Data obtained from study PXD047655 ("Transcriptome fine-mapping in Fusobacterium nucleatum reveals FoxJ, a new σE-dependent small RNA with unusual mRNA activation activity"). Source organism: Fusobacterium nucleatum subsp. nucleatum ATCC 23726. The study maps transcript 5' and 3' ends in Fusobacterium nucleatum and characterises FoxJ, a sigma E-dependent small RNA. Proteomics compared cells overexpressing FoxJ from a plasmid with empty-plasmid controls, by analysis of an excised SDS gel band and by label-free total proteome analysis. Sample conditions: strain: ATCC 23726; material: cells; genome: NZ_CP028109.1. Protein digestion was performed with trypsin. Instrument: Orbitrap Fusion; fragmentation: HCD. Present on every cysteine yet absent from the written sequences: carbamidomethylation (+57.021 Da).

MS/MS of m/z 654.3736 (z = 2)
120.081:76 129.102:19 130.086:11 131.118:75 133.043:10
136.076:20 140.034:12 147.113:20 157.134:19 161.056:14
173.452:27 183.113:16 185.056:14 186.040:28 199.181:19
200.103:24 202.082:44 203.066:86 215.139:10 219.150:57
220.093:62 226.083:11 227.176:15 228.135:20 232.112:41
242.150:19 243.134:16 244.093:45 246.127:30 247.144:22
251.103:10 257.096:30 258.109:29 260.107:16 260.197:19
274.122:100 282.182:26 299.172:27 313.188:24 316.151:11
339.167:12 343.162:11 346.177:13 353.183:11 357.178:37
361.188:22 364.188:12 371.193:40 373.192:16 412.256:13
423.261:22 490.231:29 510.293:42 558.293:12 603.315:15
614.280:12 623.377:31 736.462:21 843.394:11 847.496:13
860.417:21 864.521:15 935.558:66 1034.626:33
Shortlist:
- LCVAQILSYIK, high, 99%
Elemental formula: C60H102N14O16S | Mass error: +0.6 ppm | Bond coverage: 9 of 10 | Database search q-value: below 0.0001 | Protein match: M42 glutamyl aminopeptidase (yhfE, D5RA41) | Protein's organism: Fusobacterium nucleatum
What each peak is:
120.081:76(?) 129.102:19(y1-H2O) 130.086:11(y1-NH3) 131.118:75(?) 133.043:10(imm(C(cam)))
136.076:20(imm(Y)) 140.034:12(?) 147.113:20(y1) 157.134:19(?) 161.056:14(?)
173.452:27(?) 183.113:16(?) 185.056:14(?) 186.040:28(?) 199.181:19(?)
200.103:24(?) 202.082:44(?) 203.066:86(?) 215.139:10(?) 219.150:57(?)
220.093:62(?) 226.083:11(?) 227.176:15(?) 228.135:20(?) 232.112:41(?)
242.150:19(?) 243.134:16(?) 244.093:45(?) 246.127:30(a2) 247.144:22(?)
251.103:10(?) 257.096:30(?) 258.109:29(?) 260.107:16(?) 260.197:19(y2)
274.122:100(b2) 282.182:26(?) 299.172:27(int. VAQ) 313.188:24(int. AQI) 316.151:11(?)
339.167:12(?) 343.162:11(?) 346.177:13(int. LSY-H2O) 353.183:11(?) 357.178:37(?)
361.188:22(?) 364.188:12(int. LSY) 371.193:40(?) 373.192:16(b3) 412.256:13(int. VAQI)
423.261:22(y3) 490.231:29(?) 510.293:42(y4) 558.293:12(?) 603.315:15(?)
614.280:12(?) 623.377:31(y5) 736.462:21(y6) 843.394:11(?) 847.496:13(y7-NH3)
860.417:21(?) 864.521:15(y7) 935.558:66(y8) 1034.626:33(y9)